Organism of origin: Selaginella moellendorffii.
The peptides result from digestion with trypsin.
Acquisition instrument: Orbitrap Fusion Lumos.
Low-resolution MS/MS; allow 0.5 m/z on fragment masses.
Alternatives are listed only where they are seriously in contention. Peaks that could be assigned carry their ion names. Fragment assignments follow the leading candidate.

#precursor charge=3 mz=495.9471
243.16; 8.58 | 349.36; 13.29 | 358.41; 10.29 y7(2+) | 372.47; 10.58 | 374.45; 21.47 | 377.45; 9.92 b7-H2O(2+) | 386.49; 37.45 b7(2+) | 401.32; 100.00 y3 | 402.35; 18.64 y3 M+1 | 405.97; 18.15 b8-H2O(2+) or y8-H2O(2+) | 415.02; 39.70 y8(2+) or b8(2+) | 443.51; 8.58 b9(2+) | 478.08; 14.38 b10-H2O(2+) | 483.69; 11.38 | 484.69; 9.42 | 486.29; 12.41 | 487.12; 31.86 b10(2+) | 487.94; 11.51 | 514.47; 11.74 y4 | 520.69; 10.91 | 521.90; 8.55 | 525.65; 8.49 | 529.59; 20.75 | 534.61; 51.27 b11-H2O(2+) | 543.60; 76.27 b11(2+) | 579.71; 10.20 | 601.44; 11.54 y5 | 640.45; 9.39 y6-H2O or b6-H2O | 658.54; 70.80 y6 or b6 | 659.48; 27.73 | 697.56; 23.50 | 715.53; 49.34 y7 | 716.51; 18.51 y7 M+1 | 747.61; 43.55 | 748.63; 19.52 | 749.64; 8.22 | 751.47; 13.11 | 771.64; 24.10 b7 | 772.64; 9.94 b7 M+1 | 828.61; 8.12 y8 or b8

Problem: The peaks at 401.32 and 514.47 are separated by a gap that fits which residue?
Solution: For a gap of 113.15, the match is leucine or isoleucine (L/I), with residue mass 113.08.

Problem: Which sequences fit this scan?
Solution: SKEVTIIGGSIPER [confident, 99%]